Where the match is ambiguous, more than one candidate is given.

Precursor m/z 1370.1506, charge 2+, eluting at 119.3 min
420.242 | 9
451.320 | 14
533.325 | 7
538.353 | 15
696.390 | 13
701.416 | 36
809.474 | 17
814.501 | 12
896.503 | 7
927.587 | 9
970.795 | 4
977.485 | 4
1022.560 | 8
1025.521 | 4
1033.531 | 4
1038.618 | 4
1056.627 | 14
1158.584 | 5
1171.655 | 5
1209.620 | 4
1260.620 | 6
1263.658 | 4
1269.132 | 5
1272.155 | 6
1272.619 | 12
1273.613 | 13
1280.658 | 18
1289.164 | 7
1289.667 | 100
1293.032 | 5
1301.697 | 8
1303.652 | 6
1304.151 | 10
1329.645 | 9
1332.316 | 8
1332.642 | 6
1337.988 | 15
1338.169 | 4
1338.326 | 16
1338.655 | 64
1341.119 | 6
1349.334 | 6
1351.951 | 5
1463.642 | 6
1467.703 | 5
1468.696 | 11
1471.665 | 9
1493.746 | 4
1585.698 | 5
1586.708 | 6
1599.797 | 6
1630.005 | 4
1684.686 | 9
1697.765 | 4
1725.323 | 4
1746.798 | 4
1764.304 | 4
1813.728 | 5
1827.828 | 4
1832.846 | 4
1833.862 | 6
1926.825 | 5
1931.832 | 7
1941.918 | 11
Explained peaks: b1 420.242; y1 451.320; b2 533.325; y2 538.353; b3 696.390; y3 701.416; b4 809.474; y4 814.501; b5 896.503; y5 927.587; y6-H2O 1038.618; y6 1056.627; y7 1171.655; b8 1272.619; b8 M+1 1273.613; y9 1467.703; b11-H3PO4 1585.698; b11-H3PO4 M+1 1586.708; b13-H3PO4 1827.828; y13-H3PO4 1832.846; y13-H3PO4 M+1 1833.862
Interpretation: [TMTpro]-DLYLSM[Oxidation]NDS[Phospho]EDELIYSK[TMTpro] (prob. 99%)
Modified residues: a TMTpro tag on the N-terminus, oxidation on M6, phosphorylation on S9 and a TMTpro tag on K17
Formula: C104[13C]14H186N21[15N]4O44PS
Error: -1.0 ppm
Intensity explained: 33%
Cleavages seen: 13 of 16
Organism: Plasmodium falciparum

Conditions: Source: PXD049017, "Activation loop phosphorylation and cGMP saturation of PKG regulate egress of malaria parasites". The analysed material came from Plasmodium falciparum 3D7. Sample details: strain: 3D7; material: schizonts; treatment: compound 2 for 2 h then washout for 15 min; extract: phosphopeptides (SMOAC TiO2 and Fe-NTA), high pH reversed-phase fraction; tmt mix: PKG-GFP control, pkg T695A and pkg T695E lines (rapamycin treated), 3 biological x 2 technical replicates; fraction: 4. Protease used: trypsin. Note that the data were acquired on Orbitrap Eclipse with CID fragmentation.